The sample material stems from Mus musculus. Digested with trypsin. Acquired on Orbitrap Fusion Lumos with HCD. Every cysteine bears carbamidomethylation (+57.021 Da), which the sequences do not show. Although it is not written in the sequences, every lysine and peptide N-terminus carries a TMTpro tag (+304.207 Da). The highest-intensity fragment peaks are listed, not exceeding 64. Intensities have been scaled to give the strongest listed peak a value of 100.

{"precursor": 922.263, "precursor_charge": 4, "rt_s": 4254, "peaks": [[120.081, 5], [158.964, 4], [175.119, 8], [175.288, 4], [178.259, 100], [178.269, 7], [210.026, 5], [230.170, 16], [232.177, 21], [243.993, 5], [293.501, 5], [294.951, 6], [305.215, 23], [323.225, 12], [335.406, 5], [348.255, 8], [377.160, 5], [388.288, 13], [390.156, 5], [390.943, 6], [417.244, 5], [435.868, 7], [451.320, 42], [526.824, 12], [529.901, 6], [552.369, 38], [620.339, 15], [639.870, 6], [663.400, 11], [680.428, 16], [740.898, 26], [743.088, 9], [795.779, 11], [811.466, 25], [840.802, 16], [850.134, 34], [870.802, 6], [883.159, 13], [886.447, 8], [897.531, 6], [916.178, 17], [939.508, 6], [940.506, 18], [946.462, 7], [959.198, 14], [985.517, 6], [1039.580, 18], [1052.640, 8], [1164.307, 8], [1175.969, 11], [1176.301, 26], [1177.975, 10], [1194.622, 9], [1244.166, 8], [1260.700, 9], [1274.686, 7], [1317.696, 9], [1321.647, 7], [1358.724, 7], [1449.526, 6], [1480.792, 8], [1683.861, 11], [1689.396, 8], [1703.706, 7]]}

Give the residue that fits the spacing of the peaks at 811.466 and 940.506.
Here the gap is 129.040, a match for glutamate (E) with its residue mass of 129.043.

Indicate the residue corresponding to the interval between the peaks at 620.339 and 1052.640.
The match is lysine (K) with a TMTpro tag: gap 432.301, residue mass 432.302.

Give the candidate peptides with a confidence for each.
WEKPESDGGSKITGYVVEMQTK
ID confidence: 99%
Runners-up: none found

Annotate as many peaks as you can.
451.32 = y1 | 552.37 = y2 | 850.13 = b15+++ | 740.90 = b7++ | 811.47 = y4 | 305.22 = cleaved tag | 940.51 = y5 | 1039.58 = y6 | 916.18 = b17+++ | 680.43 = y3 | 620.34 = b2 | 959.20 = b18+++ | 883.16 = b16+++ | 526.82 = b3++ | 663.40 = y3-NH3 | 795.78 = b14+++ | 1317.70 = y19++ | 743.09 = b12+++ | 1052.64 = b3 | 1480.79 = b7 | 1358.72 = y9 | 1274.69 = b15++ | 639.87 = b5++

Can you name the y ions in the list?
y1, y2, y3, y4, y5, y6, y9 and y19.

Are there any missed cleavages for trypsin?
Yes: after K11 (1 in all).